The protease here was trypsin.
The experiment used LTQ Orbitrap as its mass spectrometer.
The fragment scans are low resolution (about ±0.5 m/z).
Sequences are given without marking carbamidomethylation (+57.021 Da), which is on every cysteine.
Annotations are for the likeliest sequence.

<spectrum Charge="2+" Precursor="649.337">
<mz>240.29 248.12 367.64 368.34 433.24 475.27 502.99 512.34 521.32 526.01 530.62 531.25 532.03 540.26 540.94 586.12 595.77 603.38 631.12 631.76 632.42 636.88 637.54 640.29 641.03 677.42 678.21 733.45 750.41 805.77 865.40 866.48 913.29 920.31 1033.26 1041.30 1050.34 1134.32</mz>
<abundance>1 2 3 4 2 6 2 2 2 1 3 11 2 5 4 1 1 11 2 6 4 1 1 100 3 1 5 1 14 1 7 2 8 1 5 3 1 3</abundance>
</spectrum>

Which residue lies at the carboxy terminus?
Lysine (K).

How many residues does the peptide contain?
10 amino acid residues.

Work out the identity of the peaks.
248.12: y2 | 475.27: y4 | 531.25: b4-NH3 | 603.38: y5 | 640.29: precursor-H2O²⁺ | 678.21: b5-NH3 | 750.41: y6 | 913.29: y7

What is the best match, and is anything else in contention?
{"QQQYFQNLTK": "almost certain, 99%"}

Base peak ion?
m/z 640.29 is assigned as precursor-H2O²⁺, that is, the whole peptide after loss of water.

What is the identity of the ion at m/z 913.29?
The peak at m/z 913.29 is assigned to y7, which represents the last 7 residues (YFQNLTK), charge 1+.

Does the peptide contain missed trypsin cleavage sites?
Zero.

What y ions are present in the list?
y2, y4, y5, y6 and y7.